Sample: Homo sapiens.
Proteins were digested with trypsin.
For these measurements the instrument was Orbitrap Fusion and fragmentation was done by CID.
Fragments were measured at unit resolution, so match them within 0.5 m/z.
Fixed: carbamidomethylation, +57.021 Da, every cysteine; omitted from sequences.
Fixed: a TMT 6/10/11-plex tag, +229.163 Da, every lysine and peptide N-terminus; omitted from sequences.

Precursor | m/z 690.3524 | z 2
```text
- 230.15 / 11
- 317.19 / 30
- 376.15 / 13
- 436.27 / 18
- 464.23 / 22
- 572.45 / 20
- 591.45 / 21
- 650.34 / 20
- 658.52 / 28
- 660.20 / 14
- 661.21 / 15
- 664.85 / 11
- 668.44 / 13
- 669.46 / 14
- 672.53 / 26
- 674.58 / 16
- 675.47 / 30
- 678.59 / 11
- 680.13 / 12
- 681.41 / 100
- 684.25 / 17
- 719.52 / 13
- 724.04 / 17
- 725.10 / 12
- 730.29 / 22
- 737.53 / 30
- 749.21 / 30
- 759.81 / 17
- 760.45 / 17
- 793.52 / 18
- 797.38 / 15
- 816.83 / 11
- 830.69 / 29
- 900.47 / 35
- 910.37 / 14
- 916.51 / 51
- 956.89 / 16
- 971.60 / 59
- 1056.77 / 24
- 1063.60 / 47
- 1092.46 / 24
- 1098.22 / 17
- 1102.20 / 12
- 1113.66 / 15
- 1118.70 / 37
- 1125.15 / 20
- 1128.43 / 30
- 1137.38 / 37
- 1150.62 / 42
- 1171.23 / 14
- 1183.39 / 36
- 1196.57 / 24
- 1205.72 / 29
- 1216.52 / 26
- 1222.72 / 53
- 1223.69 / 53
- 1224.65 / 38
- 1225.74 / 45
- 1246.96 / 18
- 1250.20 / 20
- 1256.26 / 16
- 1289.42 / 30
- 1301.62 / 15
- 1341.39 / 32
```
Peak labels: y7 at 916.51, y8 +F at 1063.60, b1 +S at 317.19, b2 +F at 464.23, b3 +W at 650.34, b4 +S at 737.53, b5 +Y at 900.47, b6 +A at 971.60, b7 +F at 1118.70, b8 +S at 1205.72, b4-H2O at 719.52, parent-H2O²⁺ at 681.41
Peptide candidates:
1. SFWSYAFSR 99%
Mods: only the fixed ones
Chemical formula: C64[13C]4H91N14[15N]O16
Share of listed intensity explained: 29%
Bond coverage: 8 of 8
Source protein: Equilibrative nucleobase transporter 1 (SLC43A3, Q8NBI5)
Location: 269-277